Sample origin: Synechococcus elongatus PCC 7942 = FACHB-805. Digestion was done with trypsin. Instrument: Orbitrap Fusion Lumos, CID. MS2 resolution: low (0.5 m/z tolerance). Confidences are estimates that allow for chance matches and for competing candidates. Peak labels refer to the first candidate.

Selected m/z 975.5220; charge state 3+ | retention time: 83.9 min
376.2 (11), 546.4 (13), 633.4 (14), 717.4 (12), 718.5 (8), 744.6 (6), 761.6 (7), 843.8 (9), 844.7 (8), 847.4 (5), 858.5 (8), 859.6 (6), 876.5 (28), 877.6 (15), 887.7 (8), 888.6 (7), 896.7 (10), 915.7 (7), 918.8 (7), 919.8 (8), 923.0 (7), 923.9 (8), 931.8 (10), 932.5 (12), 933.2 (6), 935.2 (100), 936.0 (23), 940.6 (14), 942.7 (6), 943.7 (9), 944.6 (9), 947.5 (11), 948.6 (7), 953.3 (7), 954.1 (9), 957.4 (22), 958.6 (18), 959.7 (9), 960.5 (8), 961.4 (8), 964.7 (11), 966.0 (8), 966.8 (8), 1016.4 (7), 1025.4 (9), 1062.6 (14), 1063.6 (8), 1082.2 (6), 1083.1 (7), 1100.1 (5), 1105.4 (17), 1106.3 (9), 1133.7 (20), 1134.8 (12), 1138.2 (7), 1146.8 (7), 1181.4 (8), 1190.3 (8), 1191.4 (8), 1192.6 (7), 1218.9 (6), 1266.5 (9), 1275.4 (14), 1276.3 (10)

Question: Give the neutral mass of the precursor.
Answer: First m/z − 1.00728, then × 3: 2923.544 Da.

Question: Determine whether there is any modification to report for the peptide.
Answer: Reportable modification: yes; a TMT 6/10/11-plex tag on K24.

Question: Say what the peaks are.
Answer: y1 +K[TMT6plex] (376.2); y3 +GI (546.4); y4 +S (633.4); y5 +Q (761.6); y6 +D (876.5); y8 +SV (1062.6); y9 +A (1133.7); y16(2+) (940.6); b14(2+) (847.4); b15(2+) +V (896.7); b20(2+) (1146.8); b21(2+) +S (1190.3); b23(2+) +GI (1275.4); b15-H2O(2+) (887.7); b16-H2O(2+) (923.0); y6 13C (877.6); y8 13C (1063.6); y9 13C (1134.8)

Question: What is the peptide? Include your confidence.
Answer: ILRPESYWFNEVGTVASVDQSGIK[TMT6plex], fairly high, 90%

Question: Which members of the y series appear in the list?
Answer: y1, y3, y4, y5, y6, y8, y9 and y16.

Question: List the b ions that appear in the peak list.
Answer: b14, b15, b20, b21 and b23.

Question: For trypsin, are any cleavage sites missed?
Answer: No site was missed.

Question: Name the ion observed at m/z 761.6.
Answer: The signal at m/z 761.6 is annotated y5: the last 5 residues (QSGIK), charge 1+.